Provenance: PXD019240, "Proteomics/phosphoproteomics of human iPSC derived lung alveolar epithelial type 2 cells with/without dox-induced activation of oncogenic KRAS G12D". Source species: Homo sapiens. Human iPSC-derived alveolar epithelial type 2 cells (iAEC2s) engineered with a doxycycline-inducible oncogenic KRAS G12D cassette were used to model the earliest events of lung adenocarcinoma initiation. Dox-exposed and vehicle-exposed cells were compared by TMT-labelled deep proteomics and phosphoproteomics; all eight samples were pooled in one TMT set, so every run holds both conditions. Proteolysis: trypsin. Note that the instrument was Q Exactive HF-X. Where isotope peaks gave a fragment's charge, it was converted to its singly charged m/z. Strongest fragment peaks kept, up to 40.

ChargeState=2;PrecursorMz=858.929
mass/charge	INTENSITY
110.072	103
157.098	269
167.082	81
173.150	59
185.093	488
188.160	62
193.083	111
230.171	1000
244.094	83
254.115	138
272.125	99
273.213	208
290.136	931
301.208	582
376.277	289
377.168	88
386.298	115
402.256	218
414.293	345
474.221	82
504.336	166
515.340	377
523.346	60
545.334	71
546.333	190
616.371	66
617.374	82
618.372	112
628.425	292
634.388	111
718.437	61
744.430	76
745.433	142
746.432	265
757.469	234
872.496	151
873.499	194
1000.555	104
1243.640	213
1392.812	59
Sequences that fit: {"(tmt)-ATLLEDQQDPSPSS": "99%"}
Formula: C69[13C]4H118N17[15N]O29; Source protein: Echinoderm microtubule-associated protein-like 4 (EML4, Q9HC35); Organism: Homo sapiens
Marked peaks: tag ion = 230.171, y3 = 290.136, b1 = 301.208, int(PS) = 185.093, b3 = 515.340, b4 = 628.425, int(PS-CO) = 157.098, b5 = 757.469, b2 = 402.256, b9 = 1243.640, a1 = 273.213, b6 = 872.496, y2 = 193.083, b7 = 1000.555, y3-H2O = 272.125, y4 = 377.168, int(DQ) = 244.094, y5 = 474.221, int(PS-H2O) = 167.082